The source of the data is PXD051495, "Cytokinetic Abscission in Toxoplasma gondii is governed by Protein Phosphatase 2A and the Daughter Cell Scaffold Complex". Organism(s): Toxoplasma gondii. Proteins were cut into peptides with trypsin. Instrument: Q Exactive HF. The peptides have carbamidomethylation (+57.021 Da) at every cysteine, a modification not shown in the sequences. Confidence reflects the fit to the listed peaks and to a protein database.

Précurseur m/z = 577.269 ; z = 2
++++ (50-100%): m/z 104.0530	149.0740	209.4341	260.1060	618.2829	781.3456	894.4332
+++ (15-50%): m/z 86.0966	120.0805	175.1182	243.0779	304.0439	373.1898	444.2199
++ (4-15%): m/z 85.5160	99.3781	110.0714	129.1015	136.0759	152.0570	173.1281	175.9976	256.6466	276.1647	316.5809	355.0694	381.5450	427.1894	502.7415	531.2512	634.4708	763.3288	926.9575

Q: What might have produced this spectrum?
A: MQLYSSPGDR
Estimated confidence: firm, 99%

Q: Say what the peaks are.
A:
* 86.0966 = imm L/I
* 104.0530 = imm M
* 136.0759 = imm Y
* 175.1182 = y1
* 243.0779 = b2-17
* 260.1060 = b2
* 373.1898 = b3
* 427.1894 = y4-17
* 444.2199 = y4
* 502.7415 = y9-18(2+)
* 531.2512 = y5
* 618.2829 = y6
* 763.3288 = y7-18
* 781.3456 = y7
* 894.4332 = y8

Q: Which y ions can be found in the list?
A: y1, y4, y5, y6, y7 and y8.